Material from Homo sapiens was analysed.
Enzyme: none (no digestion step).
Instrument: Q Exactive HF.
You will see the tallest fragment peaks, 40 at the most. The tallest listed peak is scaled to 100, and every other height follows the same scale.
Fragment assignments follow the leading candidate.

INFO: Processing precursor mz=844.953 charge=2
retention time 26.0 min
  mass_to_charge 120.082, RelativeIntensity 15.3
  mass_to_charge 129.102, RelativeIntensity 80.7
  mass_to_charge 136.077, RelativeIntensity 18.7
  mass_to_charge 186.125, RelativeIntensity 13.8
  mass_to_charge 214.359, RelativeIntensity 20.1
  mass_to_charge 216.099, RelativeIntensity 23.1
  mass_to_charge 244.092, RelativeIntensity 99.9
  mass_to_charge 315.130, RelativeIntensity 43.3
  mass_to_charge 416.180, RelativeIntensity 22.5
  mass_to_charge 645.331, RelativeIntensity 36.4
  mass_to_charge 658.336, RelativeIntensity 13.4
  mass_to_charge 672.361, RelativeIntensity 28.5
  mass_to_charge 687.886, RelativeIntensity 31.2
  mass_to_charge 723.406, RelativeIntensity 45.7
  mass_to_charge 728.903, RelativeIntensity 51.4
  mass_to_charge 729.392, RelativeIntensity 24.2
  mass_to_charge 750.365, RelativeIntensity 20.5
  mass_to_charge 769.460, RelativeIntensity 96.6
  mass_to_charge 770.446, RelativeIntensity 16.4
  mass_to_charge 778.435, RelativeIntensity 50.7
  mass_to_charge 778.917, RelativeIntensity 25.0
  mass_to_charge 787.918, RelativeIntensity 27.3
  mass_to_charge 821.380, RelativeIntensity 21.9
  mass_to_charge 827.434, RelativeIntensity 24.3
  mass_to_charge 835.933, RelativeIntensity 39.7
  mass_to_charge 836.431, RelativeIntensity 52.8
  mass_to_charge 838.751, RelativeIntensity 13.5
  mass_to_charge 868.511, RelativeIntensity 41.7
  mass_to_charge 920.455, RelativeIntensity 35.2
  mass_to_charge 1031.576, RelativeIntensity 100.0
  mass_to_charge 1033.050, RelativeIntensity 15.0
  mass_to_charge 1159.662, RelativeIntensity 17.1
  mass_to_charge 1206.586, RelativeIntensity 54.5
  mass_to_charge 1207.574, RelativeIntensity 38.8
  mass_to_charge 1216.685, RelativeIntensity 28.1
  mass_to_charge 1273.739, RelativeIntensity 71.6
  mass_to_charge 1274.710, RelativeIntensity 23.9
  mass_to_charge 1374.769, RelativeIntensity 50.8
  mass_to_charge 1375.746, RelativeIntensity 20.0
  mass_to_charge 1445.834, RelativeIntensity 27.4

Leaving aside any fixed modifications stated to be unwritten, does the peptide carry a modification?
None.

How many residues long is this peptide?
A total of 16 residues.

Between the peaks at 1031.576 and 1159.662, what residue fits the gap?
The interval measures 128.086 and matches lysine (K), residue mass 128.095.

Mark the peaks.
{"imm(Y)": 136.077, "internal-GK": 186.125, "a2": 216.099, "b2": 244.092, "b3": 315.130, "b4": 416.180, "b7": 658.336, "b13++": 672.361, "y13++": 687.886, "y14++": 723.406, "b14++": 728.903, "b14++ isotope": 729.392, "y7": 769.460, "b15++": 778.435, "y15-H2O++": 778.917, "y15++": 787.918, "b8": 821.380, "precursor-H2O++": 835.933, "precursor-NH3++": 836.431, "y8": 868.511, "b9": 920.455, "y9": 1031.576, "y10": 1159.662, "y11": 1216.685, "y12": 1273.739, "y13": 1374.769, "y14": 1445.834}

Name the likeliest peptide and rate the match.
NEATGGKYVPRAVLVD
Assignment confidence: 0.99
Alternative assignments: n/a

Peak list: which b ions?
b2, b3, b4, b7, b8, b9, b13, b14 and b15.

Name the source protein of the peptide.
Tubulin beta-4B chain (TUBB4B, P68371), residues 52 to 67.

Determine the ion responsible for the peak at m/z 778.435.
The peak at m/z 778.435 is the ion b15++, which here means the first 15 residues (NEATGGKYVPRAVLV), charge 2+.

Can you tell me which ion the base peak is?
The peak at m/z 1031.576 is assigned to y9, which represents the last 9 residues (YVPRAVLVD), charge 1+.